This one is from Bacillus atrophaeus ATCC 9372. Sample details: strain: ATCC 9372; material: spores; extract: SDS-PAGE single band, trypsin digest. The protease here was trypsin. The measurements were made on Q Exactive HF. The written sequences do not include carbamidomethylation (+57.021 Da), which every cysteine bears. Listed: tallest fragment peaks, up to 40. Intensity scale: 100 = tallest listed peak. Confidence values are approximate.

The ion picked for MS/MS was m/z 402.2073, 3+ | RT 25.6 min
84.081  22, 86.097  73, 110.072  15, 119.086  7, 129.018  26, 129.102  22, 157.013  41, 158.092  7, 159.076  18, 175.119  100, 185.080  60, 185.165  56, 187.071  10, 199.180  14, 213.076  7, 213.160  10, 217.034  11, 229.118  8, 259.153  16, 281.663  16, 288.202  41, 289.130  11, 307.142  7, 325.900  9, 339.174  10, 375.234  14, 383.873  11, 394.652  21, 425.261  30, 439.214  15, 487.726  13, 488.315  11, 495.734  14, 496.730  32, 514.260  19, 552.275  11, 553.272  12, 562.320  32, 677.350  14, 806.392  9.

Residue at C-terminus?
Arginine (R)

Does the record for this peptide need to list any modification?
No modifications to list.

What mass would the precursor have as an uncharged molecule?
1203.600 Da [(m/z − 1.00728) × 3].

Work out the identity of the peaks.
m/z 86.097: imm L/I
m/z 110.072: imm H
m/z 158.092: y1-NH3
m/z 159.076: internal-DA-CO
m/z 175.119: y1
m/z 185.165: a2
m/z 187.071: internal-DA
m/z 213.160: b2
m/z 229.118: internal-LD
m/z 281.663: y4^2
m/z 288.202: y2
m/z 339.174: y5^2
m/z 425.261: y3
m/z 439.214: y7^2
m/z 487.726: y8-H2O^2
m/z 496.730: y8^2
m/z 553.272: y9^2
m/z 562.320: y4
m/z 677.350: y5
m/z 806.392: y6

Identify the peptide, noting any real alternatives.
VLDAEDHHIR
How sure: 0.99
Not ruled out: none

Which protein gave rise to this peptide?
YugS (BATR1942_13485, A0ABN3ZC52), residues 411 to 420.

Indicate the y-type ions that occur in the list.
y1, y2, y3, y4, y5, y6, y7, y8 and y9.